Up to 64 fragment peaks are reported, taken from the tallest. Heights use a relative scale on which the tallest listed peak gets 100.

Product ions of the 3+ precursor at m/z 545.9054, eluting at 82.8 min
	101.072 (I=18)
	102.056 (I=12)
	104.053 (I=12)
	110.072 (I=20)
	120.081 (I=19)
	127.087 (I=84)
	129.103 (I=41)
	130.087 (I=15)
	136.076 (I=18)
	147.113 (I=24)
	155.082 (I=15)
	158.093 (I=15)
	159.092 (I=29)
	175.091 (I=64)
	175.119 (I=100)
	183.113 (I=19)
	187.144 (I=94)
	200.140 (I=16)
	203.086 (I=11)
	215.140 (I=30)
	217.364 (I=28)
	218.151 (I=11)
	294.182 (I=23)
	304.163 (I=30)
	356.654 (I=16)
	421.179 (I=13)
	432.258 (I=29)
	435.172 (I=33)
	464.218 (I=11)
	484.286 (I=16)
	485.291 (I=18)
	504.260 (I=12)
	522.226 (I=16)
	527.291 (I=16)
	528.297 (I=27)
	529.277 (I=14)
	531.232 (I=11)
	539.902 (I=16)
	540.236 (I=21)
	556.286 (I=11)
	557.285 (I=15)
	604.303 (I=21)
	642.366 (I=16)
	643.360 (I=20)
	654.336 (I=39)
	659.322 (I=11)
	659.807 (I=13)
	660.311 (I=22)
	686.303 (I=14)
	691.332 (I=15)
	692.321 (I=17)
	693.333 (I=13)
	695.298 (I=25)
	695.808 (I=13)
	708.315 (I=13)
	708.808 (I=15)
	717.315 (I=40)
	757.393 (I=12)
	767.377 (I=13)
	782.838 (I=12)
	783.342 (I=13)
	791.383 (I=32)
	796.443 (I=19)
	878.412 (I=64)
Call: AMDTLGIEYGDKER + a calcium ion in place of two protons (+37.947 Da) (site open)
Probability correct: 0.90
Protein: Guanine nucleotide-binding protein G(o) subunit alpha (GNAO1, P09471)
Location: 87-100
Species: Homo sapiens
Observed mass: 1634.694 Da
What each peak is:
	101.072 (I=18) (unknown)
	102.056 (I=12) (imm(E))
	104.053 (I=12) (imm(M))
	110.072 (I=20) (unknown)
	120.081 (I=19) (unknown)
	127.087 (I=84) (unknown)
	129.103 (I=41) (unknown)
	130.087 (I=15) (unknown)
	136.076 (I=18) (imm(Y))
	147.113 (I=24) (unknown)
	155.082 (I=15) (unknown)
	158.093 (I=15) (y1-NH3)
	159.092 (I=29) (unknown)
	175.091 (I=64) (a2)
	175.119 (I=100) (y1)
	183.113 (I=19) (unknown)
	187.144 (I=94) (unknown)
	200.140 (I=16) (unknown)
	203.086 (I=11) (b2)
	215.140 (I=30) (unknown)
	217.364 (I=28) (unknown)
	218.151 (I=11) (unknown)
	294.182 (I=23) (unknown)
	304.163 (I=30) (y2)
	356.654 (I=16) (unknown)
	421.179 (I=13) (unknown)
	432.258 (I=29) (y3)
	435.172 (I=33) (unknown)
	464.218 (I=11) (internal-YGDK)
	484.286 (I=16) (unknown)
	485.291 (I=18) (unknown)
	504.260 (I=12) (unknown)
	522.226 (I=16) (y13^3)
	527.291 (I=16) (unknown)
	528.297 (I=27) (unknown)
	529.277 (I=14) (y4-H2O)
	531.232 (I=11) (unknown)
	539.902 (I=16) (precursor-H2O^3)
	540.236 (I=21) (precursor-NH3^3)
	556.286 (I=11) (unknown)
	557.285 (I=15) (unknown)
	604.303 (I=21) (y5)
	642.366 (I=16) (unknown)
	643.360 (I=20) (unknown)
	654.336 (I=39) (unknown)
	659.322 (I=11) (unknown)
	659.807 (I=13) (y11^2)
	660.311 (I=22) (unknown)
	686.303 (I=14) (unknown)
	691.332 (I=15) (unknown)
	692.321 (I=17) (unknown)
	693.333 (I=13) (unknown)
	695.298 (I=25) (unknown)
	695.808 (I=13) (unknown)
	708.315 (I=13) (y12-H2O^2)
	708.808 (I=15) (y12-NH3^2)
	717.315 (I=40) (y12^2)
	757.393 (I=12) (unknown)
	767.377 (I=13) (y6)
	782.838 (I=12) (y13^2)
	783.342 (I=13) (y13^2 13C)
	791.383 (I=32) (unknown)
	796.443 (I=19) (unknown)
	878.412 (I=64) (unknown)

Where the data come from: Taxonomy: Homo sapiens. Non-targeted proteomics of post-mortem brain tissue from Parkinson's disease patients with a GBA1 mutation, idiopathic Parkinson's disease patients and matched controls. The study asks how protein levels and pathways differ between these groups across five brain regions. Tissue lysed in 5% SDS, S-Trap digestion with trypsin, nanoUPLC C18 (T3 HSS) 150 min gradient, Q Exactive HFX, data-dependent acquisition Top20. Conditions of this sample: material: brain tissue; clinical group: idiopathic Parkinson's disease. Peptides were generated by digestion with trypsin. Fragmentation method: HCD.